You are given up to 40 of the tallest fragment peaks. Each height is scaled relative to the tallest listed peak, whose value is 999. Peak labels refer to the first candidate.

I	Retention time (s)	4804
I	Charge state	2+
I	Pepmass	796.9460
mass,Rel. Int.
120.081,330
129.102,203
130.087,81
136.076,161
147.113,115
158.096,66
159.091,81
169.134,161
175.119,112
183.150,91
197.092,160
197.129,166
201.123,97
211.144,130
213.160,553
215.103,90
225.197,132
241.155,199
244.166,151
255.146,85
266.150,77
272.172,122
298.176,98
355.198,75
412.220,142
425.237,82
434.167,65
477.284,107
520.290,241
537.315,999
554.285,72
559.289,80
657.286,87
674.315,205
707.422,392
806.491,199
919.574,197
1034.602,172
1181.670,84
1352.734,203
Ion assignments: 120.081 -> F immonium, 175.119 -> y1+, 183.150 -> int. IP-CO, 211.144 -> int. IP, 213.160 -> a2+, 241.155 -> b2+, 255.146 -> y2-NH3+, 266.150 -> int. PPA, 272.172 -> y2+, 298.176 -> b3+, 412.220 -> b4+, 434.167 -> int. GNFD, 520.290 -> y5-NH3+, 537.315 -> y5+, 559.289 -> b5+, 657.286 -> b6-NH3+, 674.315 -> b6+, 707.422 -> y7+, 806.491 -> y8+, 919.574 -> y9+, 1034.602 -> y10+, 1181.670 -> y11+, 1352.734 -> y13+
Leading candidate: [+26.0157]-TLGNFDLVGIPPAPR (0.85)
Mass error: +3.3 ppm
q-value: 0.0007
Organism: Treponema denticola
Measured neutral mass: 1591.877 Da

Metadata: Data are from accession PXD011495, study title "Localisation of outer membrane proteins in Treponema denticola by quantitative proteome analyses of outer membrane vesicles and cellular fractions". The sample originates from Treponema denticola ATCC 35405. The sample: strain: ATCC 35405. Protein digestion was performed with trypsin. Setup: Q Exactive, HCD.